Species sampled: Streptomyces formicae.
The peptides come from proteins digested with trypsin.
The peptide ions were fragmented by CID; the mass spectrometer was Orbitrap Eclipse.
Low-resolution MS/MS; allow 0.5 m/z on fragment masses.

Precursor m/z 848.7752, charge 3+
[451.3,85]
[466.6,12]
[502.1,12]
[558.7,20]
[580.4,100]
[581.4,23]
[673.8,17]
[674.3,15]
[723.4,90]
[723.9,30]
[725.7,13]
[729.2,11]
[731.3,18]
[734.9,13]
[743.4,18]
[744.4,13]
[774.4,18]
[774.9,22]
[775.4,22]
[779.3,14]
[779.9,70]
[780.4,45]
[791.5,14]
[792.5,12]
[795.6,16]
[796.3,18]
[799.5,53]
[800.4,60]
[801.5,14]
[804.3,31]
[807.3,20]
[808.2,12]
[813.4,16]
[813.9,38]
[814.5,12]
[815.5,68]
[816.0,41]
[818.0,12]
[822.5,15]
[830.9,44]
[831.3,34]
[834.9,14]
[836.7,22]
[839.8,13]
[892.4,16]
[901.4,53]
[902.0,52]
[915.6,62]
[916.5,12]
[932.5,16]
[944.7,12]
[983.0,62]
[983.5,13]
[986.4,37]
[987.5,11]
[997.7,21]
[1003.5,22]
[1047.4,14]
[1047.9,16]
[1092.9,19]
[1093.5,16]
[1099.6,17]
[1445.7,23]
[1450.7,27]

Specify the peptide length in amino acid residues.
18 residues long.

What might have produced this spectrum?
(+304.21)-TDPWGAALDDVLADGYEK(+304.21) (99%)

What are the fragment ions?
- 451.3: y(1)+
- 580.4: y(2)+
- 581.4: y(2)+ isotope
- 673.8: b(10)++
- 723.4: b(11)++
- 743.4: y(3)+
- 779.9: b(12)++
- 800.4: y(4)+
- 801.5: y(4)+ isotope
- 804.3: b(4)+
- 815.5: b(13)++
- 892.4: b(15)-H2O++
- 901.4: b(15)++
- 915.6: y(5)+
- 916.5: y(5)+ isotope
- 932.5: b(6)+
- 983.0: b(16)++
- 986.4: y(6)+
- 987.5: y(6)+ isotope
- 1003.5: b(7)+ or y(16)-H2O++
- 1047.4: b(17)++
- 1099.6: y(7)+
- 1445.7: b(11)+

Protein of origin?
tRNA (guanine-N(1)-)-methyltransferase (trmD, A0A291QH08), residues 63 to 80.

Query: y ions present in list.
y1, y2, y3, y4, y5, y6 and y7.

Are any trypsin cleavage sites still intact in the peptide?
Missed sites: 0.

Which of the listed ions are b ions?
b4, b6, b10, b11, b12, b13, b15, b16 and b17.